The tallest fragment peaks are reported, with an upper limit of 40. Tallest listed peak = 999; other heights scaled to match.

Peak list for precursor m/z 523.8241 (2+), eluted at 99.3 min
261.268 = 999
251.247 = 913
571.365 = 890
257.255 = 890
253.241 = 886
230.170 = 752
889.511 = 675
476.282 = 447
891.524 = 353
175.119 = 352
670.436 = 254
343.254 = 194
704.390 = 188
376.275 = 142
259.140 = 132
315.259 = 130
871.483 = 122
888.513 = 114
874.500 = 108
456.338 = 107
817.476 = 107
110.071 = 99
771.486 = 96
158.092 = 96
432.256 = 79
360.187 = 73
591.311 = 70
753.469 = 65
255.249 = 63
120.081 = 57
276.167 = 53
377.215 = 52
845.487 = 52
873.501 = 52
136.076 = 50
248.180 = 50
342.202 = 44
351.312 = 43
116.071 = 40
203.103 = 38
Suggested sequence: [TMT6plex]-LIDVTTR (0.98)
Elemental formula: C43[13C]4H84N11[15N]O14; Monoisotopic mass: 1045.6334 Da; Precursor error: +0.2 ppm
Fragment assignments:
* 158.092 = y(1)-NH3
* 175.119 = y(1)
* 230.170 = tag ion
* 259.140 = y(2)-NH3
* 276.167 = y(2)
* 315.259 = a(1)
* 343.254 = b(1)
* 360.187 = y(3)-NH3
* 377.215 = y(3)
* 456.338 = b(2)
* 476.282 = y(4)
* 571.365 = b(3)
* 591.311 = y(5)
* 670.436 = b(4)
* 704.390 = y(6)
* 753.469 = b(5)-H2O
* 771.486 = b(5)

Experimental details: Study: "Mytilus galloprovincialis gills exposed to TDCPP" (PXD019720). The sample is from Mytilus galloprovincialis. Experimental condition: run type: fraction series; material: gills; mixed conditions: control, solvent control (acetone) and TDCPP 10 µg/L at 7 and 28 days; extract: high pH reversed-phase peptide fraction; fraction: fraction 6. The digest was prepared with trypsin. The measurements were made on LTQ Orbitrap Elite.